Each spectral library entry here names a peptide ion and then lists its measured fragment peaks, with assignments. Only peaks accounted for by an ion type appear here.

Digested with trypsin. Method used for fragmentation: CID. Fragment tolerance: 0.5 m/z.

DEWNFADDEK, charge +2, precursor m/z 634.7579
217.20	7	a2
245.06	37	b2
276.25	13	y2
391.35	25	y3
431.21	12	b3
506.38	27	y4
512.90	58	y8²⁺
528.37	19	b4-NH3
545.16	16	b4
577.42	76	y5
578.48	14	y5+i
625.48	60	precursor-H2O²⁺
692.35	61	b5
693.37	13	b5+i
724.35	72	y6
725.49	9	y6+i
763.31	21	b6
838.50	64	y7
839.52	28	y7+i
878.41	15	b7
993.46	11	b8
1007.38	7	y8-NH3
1024.48	100	y8
1025.39	42	y8+i
Est. probability: 99%

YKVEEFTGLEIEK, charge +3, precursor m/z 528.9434
395.23	75	y7²⁺
398.94	42	b6²⁺
440.32	38	b7-H2O²⁺
449.53	73	b7²⁺
477.98	24	b8²⁺
501.24	16	y4-NH3
502.16	20	b4-H2O
518.26	78	y4
631.27	53	y5 or b5-H2O
649.37	25	b5
655.32	18	b11²⁺
688.37	100	y6
689.40	20	y6+i
720.03	20	b12²⁺
789.54	49	y7
796.36	21	b6
897.59	16	b7
Est. probability: 99%